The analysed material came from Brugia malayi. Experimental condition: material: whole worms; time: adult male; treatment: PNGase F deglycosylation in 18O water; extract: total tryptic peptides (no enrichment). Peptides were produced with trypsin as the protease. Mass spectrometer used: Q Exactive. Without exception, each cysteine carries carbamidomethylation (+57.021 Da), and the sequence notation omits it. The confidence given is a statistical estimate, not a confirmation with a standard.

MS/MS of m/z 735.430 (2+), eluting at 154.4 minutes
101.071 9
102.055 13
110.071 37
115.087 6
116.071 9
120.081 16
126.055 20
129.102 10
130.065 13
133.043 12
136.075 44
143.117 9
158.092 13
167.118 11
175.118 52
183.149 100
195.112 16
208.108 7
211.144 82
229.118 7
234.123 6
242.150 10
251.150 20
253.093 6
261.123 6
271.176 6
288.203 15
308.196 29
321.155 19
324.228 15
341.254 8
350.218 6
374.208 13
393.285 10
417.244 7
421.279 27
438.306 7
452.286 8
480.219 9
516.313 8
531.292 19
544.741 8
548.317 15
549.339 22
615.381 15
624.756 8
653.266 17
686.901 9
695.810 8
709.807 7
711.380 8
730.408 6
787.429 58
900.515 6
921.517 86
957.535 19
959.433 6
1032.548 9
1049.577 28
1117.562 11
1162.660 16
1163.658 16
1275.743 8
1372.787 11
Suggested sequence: PPLLQPIYPLYR
Reliability: very strong
Share of listed intensity explained: 45% | Cleavages seen: 8 of 11 | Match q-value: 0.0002 | Order taken from the database: P6-I7, P9-Y11
Peak annotations:
101.071 9 immonium Q
102.055 13 ?
110.071 37 ?
115.087 6 ?
116.071 9 ?
120.081 16 ?
126.055 20 ?
129.102 10 ?
130.065 13 ?
133.043 12 ?
136.075 44 immonium Y
143.117 9 ?
158.092 13 y1-17
167.118 11 a2
175.118 52 y1
183.149 100 ?
195.112 16 b2
208.108 7 ?
211.144 82 ?
229.118 7 ?
234.123 6 ?
242.150 10 ?
251.150 20 ?
253.093 6 ?
261.123 6 ?
271.176 6 ?
288.203 15 ?
308.196 29 b3
321.155 19 y2-17
324.228 15 int(PLL)
341.254 8 ?
350.218 6 ?
374.208 13 int(PIY)
393.285 10 a4
417.244 7 ?
421.279 27 b4
438.306 7 ?
452.286 8 int(PLLQ)
480.219 9 ?
516.313 8 ?
531.292 19 y4-17
544.741 8 ?
548.317 15 y4
549.339 22 b5
615.381 15 ?
624.756 8 ?
653.266 17 ?
686.901 9 y11(2+)
695.810 8 ?
709.807 7 ?
711.380 8 y5
730.408 6 ?
787.429 58 ?
900.515 6 ?
921.517 86 y7
957.535 19 ?
959.433 6 ?
1032.548 9 y8-17
1049.577 28 y8
1117.562 11 ?
1162.660 16 y9
1163.658 16 y9 13C
1275.743 8 y10
1372.787 11 y11